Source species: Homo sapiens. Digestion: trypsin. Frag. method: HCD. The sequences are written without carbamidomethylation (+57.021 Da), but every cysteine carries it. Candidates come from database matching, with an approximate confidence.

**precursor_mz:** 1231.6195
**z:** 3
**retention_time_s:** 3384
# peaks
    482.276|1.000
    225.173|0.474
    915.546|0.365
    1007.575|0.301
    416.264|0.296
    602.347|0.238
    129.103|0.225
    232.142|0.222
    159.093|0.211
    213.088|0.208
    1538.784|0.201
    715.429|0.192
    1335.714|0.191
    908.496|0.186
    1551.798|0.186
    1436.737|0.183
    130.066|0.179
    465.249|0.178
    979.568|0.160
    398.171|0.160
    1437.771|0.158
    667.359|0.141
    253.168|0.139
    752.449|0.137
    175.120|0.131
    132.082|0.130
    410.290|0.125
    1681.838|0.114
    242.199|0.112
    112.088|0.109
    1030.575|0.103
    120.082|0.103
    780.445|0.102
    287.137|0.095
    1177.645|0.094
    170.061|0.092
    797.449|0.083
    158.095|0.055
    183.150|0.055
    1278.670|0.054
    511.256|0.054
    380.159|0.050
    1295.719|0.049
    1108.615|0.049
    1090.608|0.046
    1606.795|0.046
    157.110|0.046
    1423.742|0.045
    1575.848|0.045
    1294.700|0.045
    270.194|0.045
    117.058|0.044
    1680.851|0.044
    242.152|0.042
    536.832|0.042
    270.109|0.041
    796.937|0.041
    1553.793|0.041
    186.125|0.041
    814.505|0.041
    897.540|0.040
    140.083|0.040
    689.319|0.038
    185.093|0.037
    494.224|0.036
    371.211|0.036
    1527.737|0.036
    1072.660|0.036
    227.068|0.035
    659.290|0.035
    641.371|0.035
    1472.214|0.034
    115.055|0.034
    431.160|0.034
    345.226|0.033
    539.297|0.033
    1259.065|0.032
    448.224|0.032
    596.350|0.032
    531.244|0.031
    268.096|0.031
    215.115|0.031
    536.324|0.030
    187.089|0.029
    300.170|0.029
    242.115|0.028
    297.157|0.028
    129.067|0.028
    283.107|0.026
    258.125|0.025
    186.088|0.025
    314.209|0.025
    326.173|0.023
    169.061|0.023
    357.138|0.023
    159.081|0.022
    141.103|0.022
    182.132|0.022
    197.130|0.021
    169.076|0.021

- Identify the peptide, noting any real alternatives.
  RLPDGQLQVTWEDSTTGKEDTGTFDTVLWAIGR [almost certain, 99%]

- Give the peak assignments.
  Imm-R-NH3 112.088, Imm-F 120.082, y1-H2O 157.110, y1-NH3 158.095, Imm-W 159.093, y1 175.120, internal PD-CO 185.093, internal GQ 186.088, internal GK 186.125, internal PD 213.088, y2-NH3 215.115, y2 232.142, internal QL 242.152, a2 242.199, b2-NH3 253.168, internal WA 258.125, internal PDG 270.109, b2 270.194, internal LW 300.170, internal TVL 314.209, internal LPD 326.173, y3 345.226, internal LWA 371.211, internal PDGQ 398.171, y4 416.264, internal WED 431.160, b4-NH3 465.249, b4 482.276, internal PDGQL 511.256, b5 539.297, y5 602.347, b6 667.359, y6 715.429, a7 752.449, b7 780.445, y7 814.505, y8-H2O 897.540, b8 908.496, y8 915.546, b9 1007.575, y9 1030.575, b10-H2O 1090.608, b10 1108.615, y10 1177.645, b11 1294.700, y12 1335.714, b12 1423.742, b13 1538.784, y14 1551.798, y15 1680.851

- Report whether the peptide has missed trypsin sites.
  2 missed, following R1 and K18.

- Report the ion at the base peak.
  m/z 482.276 is b4: the first 4 residues (RLPD), charge 1+.